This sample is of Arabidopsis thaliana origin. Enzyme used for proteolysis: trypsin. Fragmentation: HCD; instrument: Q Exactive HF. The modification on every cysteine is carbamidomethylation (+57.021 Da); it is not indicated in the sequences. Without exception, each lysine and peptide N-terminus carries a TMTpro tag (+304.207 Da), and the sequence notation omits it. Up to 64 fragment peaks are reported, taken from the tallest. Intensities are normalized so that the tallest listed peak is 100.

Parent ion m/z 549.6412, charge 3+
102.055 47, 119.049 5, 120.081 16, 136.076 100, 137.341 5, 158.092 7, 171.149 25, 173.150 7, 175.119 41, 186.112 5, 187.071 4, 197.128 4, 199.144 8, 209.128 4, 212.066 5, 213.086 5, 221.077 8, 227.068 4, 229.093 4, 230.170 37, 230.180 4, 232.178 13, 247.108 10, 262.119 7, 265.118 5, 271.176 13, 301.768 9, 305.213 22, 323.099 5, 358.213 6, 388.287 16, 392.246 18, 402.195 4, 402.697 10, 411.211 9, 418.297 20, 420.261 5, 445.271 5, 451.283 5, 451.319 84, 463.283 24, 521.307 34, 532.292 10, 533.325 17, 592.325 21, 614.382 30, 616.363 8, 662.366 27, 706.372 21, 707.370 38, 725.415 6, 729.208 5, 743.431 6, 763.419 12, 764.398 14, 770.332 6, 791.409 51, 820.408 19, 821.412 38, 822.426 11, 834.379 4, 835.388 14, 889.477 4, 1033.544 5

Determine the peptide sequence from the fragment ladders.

For precursor m/z 549.6412 and charge 3+: neutral mass 1645.902 Da.

y ladder, read from the C-terminal end, beginning with water plus a proton (19.018):
y1 451.319: +432.301 = K(+304.21)
y2 614.382: +163.063 = Y
y3 743.431: +129.049 = E
Spacing between the final y ion and MH+: 903.48 = residues not identified by this step

b series, read from the N-terminus, starting from a proton (1.007):
b1 418.297: +417.290 = L/I with the terminal +304.21
b2 533.325: +115.028 = D
b3 662.366: +129.041 = E
b4 791.409: +129.043 = E
b6 1033.544: +242.135 = a gap that may be E + L/I (this step gives no order)
Delta mass, final b ion to full peptide (MH+ minus water): 595.35 = a gap that may be K(+304.21) + Y (this step gives no order)

b 791.409 plus y 743.431 differs from the neutral mass plus two protons by 113.08 = L/I

This spectrum was matched to IDEELEYK, which has a computed mass of 1645.906 Da. The masses do not tell L from I, so that choice is not read from the ladders.

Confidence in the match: 99%
Assignments: Imm-E (102.055) | Imm-Y (136.076) | tag ion (305.213) | b1 (418.297) | y1 (451.319) | b2 (533.325) | y2 (614.382) | b3 (662.366) | y3-H2O (725.415) | y3 (743.431) | a4 (763.419) | b4 (791.409) | b6 (1033.544)